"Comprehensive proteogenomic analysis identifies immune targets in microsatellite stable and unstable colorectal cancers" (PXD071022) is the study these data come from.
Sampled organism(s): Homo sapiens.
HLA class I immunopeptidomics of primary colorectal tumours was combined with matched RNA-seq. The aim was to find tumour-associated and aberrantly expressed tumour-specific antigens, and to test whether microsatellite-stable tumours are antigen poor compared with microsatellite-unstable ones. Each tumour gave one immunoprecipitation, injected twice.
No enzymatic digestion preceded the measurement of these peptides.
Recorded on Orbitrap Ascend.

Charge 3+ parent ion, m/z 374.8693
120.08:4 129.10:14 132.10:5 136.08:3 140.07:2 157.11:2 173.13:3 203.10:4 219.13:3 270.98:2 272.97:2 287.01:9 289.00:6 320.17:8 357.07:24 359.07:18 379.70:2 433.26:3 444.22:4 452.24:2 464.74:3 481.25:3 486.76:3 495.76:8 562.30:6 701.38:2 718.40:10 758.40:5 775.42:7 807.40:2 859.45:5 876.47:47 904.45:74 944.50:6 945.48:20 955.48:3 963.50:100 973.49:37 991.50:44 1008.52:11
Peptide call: RYLERGESI (prob. 0.99)
Formula: C48H79N15O16
Calculated monoisotopic mass: 1121.5829 Da
Error: +2.8 ppm
Bond coverage: 7 of 8
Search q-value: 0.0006
Protein's organism: Homo sapiens
Precursor neutral mass: 1121.586 Da
Order taken from the database: R1-Y2
Identified fragments:
mz,ion
132.10,y1
136.08,Imm-Y
219.13,y2
320.17,b2
379.70,b6-NH3++
433.26,b3
444.22,b7-NH3++
562.30,b4
701.38,b5-NH3
718.40,b5
758.40,b6-NH3
775.42,b6
963.50,a8
973.49,b8-H2O
991.50,b8